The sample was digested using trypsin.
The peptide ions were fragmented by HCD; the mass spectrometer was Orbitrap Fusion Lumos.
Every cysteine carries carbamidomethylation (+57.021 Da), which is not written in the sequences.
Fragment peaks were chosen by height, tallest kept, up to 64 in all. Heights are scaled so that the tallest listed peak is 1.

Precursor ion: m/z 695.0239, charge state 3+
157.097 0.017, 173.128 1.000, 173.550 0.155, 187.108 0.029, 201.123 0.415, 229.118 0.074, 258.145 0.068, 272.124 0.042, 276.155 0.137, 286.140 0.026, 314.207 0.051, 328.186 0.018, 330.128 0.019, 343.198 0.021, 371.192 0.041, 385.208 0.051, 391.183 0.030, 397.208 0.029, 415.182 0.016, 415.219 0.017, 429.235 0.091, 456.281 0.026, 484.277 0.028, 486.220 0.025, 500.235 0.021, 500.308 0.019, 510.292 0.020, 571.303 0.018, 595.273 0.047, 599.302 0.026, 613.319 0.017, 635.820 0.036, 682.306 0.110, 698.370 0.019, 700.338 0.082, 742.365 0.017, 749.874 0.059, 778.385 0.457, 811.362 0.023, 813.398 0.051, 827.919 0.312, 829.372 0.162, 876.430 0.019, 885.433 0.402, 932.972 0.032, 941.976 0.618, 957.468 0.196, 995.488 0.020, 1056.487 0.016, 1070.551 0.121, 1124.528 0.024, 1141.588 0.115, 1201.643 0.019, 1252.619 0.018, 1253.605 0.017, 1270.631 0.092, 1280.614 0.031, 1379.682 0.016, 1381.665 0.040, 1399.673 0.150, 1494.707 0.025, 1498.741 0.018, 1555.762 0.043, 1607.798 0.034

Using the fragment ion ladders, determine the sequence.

The precursor appears at m/z 695.0239 with charge 3+; its neutral mass is 2082.050 Da.

With water plus a proton (19.018) as the starting point, the y ladder from the C-terminus reads:
y2 276.155: +257.137 = tentatively E + K, or R + T, order unknown
y3 391.183: +115.028 = D
y5 595.273: +204.090 = tentatively F + G, order unknown
y6 682.306: +87.033 = S
y7 829.372: +147.066 = F
y8 957.468: +128.096 = K
y9 1070.551: +113.083 = L/I
y10 1141.588: +71.037 = A
y11 1270.631: +129.043 = E
y12 1399.673: +129.042 = E
y13 1498.741: +99.068 = V
y14 1555.762: +57.021 = G
Difference between MH+ and the last y ion: 527.30 = residues left unassigned

b series, reading in from the N-terminus, initial value a proton (1.007):
b2 201.123: +200.116 = tentatively L/I + S, or T + V, order unknown
b3 314.207: +113.084 = L/I
b4 429.235: +115.028 = D

Given the precursor mass, the b ion at 429.235 and the y ion at 1555.762 break bonds that are 99.07 apart: V

Partial sequence: [gap 200.116]LDVGVEEALKFS[gap 204.090]D[gap 257.137]. Mass does not tell L from I, so L stands for either.

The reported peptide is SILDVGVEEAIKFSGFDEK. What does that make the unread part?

- SI: calculated 200.116, observed 200.116
- GF: calculated 204.090, observed 204.090
- EK: calculated 257.138, observed 257.137
The whole peptide comes to 2082.052 Da, against 2082.050 measured.

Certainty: 0.99
Fragment ions: y2 276.16, y3 391.18, y5 595.27, y6 682.31, y7 829.37, y8 957.47, y9 1070.55, y10 1141.59, y10^2 571.30, y11 1270.63, y11^2 635.82, y12 1399.67, y12^2 700.34, y13 1498.74, y13^2 749.87, y14 1555.76, y14^2 778.39, y15^2 827.92, y16^2 885.43, y17^2 941.98, b2 201.12, b3 314.21, b4 429.24, y2-H2O 258.15, y7-H2O 811.36, y11-H2O 1252.62, y11-NH3 1253.61, y12-H2O 1381.67, y16-H2O^2 876.43, y17-H2O^2 932.97, b5-H2O 510.29, a2 173.13, int. VG 157.10, int. LD 229.12, int. DVG 272.12, int. GVE 286.14, int. LDV 328.19, int. EEA 330.13, int. DVGV 371.19, int. LDVG 385.21, int. GVEE 415.18